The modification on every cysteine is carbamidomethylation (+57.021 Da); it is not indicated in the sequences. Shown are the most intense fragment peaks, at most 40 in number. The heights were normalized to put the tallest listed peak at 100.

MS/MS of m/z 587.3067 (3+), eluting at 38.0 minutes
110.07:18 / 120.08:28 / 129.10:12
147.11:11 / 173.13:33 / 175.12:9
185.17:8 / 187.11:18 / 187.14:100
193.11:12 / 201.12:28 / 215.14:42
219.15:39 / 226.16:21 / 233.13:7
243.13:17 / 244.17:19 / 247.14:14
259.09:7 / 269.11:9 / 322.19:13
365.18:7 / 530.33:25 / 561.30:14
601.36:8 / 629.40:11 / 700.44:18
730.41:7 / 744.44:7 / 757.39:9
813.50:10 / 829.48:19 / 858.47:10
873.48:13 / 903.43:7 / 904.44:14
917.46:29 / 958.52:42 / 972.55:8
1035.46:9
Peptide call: FVIEEPKPCVPVSMK
Match probability: 0.90
Other candidates: none
Modifications: only the fixed ones; Chemical formula: C80H130N18O22S2; Calculated mass: 1758.9049 Da; Mass error: -3.7 ppm; Explained intensity: 22%; Backbone bonds with an ion: 5 of 14; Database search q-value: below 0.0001; Order taken from the database: F1-V2, I3-K7, P8-V10, P11-V12, S13-M14
Explained peaks:
120.08  imm. F
129.10  y1-18
147.11  y1
219.15  a2
247.14  b2
365.18  y3
561.30  y5
757.39  y13^2
917.46  y8

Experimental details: The sample was obtained from Bos taurus. The sample: strain: Holstein; material: rumen epithelium. Digestion of the proteins employed trypsin. Mass spectrometer: Q Exactive HF. Fragmentation method: HCD.